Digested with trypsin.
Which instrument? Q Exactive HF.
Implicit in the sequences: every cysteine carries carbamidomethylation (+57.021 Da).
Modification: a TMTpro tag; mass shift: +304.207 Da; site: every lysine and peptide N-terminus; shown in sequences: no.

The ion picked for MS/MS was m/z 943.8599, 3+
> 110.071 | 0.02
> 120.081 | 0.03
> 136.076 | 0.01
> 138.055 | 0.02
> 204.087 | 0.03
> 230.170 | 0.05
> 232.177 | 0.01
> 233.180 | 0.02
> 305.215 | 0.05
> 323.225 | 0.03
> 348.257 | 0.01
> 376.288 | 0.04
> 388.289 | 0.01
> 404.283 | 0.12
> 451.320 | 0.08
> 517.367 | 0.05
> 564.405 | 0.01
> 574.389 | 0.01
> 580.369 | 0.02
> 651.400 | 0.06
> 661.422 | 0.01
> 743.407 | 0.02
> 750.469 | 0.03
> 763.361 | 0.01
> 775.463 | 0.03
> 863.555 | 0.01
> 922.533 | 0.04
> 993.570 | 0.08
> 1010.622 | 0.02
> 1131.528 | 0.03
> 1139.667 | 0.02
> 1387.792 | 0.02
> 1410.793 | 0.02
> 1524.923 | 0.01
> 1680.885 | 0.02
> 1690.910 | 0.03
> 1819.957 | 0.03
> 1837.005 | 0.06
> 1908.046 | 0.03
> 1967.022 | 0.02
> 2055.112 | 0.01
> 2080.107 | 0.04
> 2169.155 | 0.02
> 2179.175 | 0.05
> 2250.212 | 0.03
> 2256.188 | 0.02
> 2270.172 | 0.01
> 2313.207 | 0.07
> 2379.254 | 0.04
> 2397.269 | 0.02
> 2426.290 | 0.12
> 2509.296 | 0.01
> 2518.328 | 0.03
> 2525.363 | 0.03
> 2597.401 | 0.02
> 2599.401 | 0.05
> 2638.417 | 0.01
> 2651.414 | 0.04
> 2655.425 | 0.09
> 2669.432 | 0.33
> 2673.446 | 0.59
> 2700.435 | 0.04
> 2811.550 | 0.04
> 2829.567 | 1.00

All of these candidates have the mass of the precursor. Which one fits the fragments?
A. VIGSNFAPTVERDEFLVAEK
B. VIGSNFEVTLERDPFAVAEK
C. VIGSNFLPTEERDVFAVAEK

The answer is A.

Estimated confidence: high, 99%
Fragment ions: {"imm F": 120.081, "tag ion": 305.215, "a1+": 376.288, "b1+": 404.283, "y1+": 451.320, "b2+": 517.367, "b3+": 574.389, "y2+": 580.369, "y3+": 651.400, "b4+": 661.422, "y4+": 750.469, "b5+": 775.463, "y5+": 863.555, "b6+": 922.533, "b7+": 993.570, "y6+": 1010.622, "y7+": 1139.667, "y9+": 1410.793, "b13+": 1690.910, "b14+": 1819.957, "y13+": 1837.005, "y14+": 1908.046, "b15+": 1967.022, "y15+": 2055.112, "b16+": 2080.107, "y16+": 2169.155, "b17+": 2179.175, "b18+": 2250.212, "y17+": 2256.188, "y18+": 2313.207, "b19+": 2379.254, "y19+": 2426.290, "prec+": 2829.567}